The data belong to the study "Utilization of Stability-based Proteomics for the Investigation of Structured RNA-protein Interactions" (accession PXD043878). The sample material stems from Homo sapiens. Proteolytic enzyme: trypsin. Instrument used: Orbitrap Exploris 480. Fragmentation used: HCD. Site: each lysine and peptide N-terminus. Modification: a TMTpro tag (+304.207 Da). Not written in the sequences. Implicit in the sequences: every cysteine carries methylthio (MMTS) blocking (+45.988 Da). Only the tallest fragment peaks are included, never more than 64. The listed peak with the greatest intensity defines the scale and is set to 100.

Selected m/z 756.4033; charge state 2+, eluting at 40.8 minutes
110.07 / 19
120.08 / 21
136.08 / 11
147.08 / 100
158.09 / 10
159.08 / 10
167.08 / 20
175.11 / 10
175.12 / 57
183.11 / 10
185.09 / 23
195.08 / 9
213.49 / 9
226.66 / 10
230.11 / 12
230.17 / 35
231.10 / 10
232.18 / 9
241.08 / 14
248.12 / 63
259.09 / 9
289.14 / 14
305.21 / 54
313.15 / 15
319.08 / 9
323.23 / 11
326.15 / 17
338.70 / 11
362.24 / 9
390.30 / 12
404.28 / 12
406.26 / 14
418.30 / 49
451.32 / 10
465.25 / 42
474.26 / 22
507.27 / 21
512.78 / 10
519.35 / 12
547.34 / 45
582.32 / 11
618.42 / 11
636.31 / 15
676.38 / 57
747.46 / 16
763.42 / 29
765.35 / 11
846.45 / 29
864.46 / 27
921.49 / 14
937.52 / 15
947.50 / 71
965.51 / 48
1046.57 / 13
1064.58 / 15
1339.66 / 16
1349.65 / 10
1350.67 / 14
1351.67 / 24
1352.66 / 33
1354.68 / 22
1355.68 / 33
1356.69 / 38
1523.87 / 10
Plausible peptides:
1) TLVEEEFGQR, 90%
Modified residues: only the fixed ones
Theoretical neutral mass: 1510.7952 Da
Precursor error: -2.1 ppm
Protein match: U4/U6.U5 tri-snRNP-associated protein 1 (SART1, O43290)
Residues: 235-244
Species: Homo sapiens
Specificity: one end was not made by the enzyme
Order taken from the database: F7-Q9
Peak annotations: 120.08 Imm-F, 158.09 y1-17, 175.12 y1, 305.21 cleaved tag, 406.26 b1, 507.27 y4, 519.35 b2, 618.42 b3, 636.31 y5, 747.46 b4, 765.35 y6